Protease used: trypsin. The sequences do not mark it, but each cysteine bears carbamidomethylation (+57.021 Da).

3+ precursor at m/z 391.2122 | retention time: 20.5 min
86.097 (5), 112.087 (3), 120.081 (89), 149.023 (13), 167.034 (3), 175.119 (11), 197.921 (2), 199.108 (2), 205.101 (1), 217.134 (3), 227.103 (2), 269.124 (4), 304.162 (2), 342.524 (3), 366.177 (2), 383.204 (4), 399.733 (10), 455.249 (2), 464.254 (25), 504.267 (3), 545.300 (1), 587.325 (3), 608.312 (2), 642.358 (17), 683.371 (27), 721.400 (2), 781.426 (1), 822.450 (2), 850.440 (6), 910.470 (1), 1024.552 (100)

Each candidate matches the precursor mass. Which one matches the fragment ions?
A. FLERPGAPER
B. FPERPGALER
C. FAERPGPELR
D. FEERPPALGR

FPERPGALER, option B.

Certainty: almost certain, 99%
Fragment assignments: imm. L/I at 86.097 | imm. R-NH3 at 112.087 | imm. F at 120.081 | y1 at 175.119 | PE-CO internal at 199.108 | a2 at 217.134 | PE internal at 227.103 | y2 at 304.162 | PER internal at 383.204 | y7 2+ at 399.733 | y8-H2O 2+ at 455.249 | y8 2+ at 464.254 | y9-NH3 2+ at 504.267 | y5 at 545.300 | PERPGA internal at 608.312 | y6 at 642.358 | y7-NH3 at 781.426 | y8-NH3 at 910.470 | y9 at 1024.552